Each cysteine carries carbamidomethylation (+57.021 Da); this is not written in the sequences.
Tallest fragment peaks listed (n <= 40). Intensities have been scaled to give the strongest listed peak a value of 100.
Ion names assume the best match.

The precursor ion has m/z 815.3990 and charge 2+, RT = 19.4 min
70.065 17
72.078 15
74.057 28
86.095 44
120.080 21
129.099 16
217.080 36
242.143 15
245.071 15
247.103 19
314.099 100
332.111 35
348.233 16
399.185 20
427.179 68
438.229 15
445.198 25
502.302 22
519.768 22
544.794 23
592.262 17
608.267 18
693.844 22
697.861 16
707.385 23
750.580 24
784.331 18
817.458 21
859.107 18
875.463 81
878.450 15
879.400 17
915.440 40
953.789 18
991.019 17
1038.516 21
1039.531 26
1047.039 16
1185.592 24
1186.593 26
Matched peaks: 70.065 imm P | 86.095 imm L/I | 120.080 imm F | 217.080 a2 | 314.099 b3-H2O | 332.111 b3 | 427.179 b4-H2O | 438.229 y7²⁺ | 445.198 b4 | 502.302 y4 | 519.768 y8²⁺ | 592.262 b5 | 875.463 y7 | 1038.516 y8 | 1185.592 y9 | 1186.593 y9 M+1
Peptide call: DESIFYPEFNQLK
Estimated probability: 90%
Modifications: none; Molecular formula: C76H108N16O24; Theoretical neutral mass: 1628.7722 Da; Error: +6.9 ppm; Intensity explained: 55%; Backbone bonds with an ion: 5 of 12; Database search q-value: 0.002; Residues whose order the peaks leave open: D1-S3, P7-F9, N10-K13

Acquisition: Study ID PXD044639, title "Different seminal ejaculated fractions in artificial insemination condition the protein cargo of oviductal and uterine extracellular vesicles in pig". Origin (species): Sus scrofa domesticus. Sample conditions: strain: Large White x Landrace crossbred sows; time: day 6 after onset of estrus or insemination; method: Agilent 6550 Q-TOF, reversed-phase C18, positive ESI, auto MS/MS. The protease here was trypsin. Fragment ions were generated by CID.